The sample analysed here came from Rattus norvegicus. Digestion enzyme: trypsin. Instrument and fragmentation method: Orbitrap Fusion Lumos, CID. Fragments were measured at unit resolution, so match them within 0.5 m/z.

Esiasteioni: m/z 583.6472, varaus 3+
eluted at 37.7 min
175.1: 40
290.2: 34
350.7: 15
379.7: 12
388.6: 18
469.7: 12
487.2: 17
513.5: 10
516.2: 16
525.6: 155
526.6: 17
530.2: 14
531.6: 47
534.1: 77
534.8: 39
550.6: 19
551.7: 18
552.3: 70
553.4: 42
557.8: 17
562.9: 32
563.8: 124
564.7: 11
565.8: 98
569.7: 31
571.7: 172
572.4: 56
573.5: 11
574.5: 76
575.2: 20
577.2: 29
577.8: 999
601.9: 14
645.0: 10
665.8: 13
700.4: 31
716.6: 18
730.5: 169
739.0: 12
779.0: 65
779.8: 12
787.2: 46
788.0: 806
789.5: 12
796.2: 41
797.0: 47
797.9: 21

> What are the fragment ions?
mz,ion
175.1,y1 +R
290.2,y2 +D
525.6,y7++
700.4,b4
730.5,b9++
788.0,b10++ +D
779.0,b10-H2O++
577.8,prec-H2O+++

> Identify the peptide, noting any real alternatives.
{"(tmt)-GRQEGSEK(tmt)EDR": "high"}

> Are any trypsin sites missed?
Missed cleavages: 2; C-terminal to R2 and K8.

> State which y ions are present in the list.
y1, y2 and y7.

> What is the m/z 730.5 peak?
The signal at m/z 730.5 corresponds to b9++, namely the first 9 residues (GRQEGSEKE), charge 2+.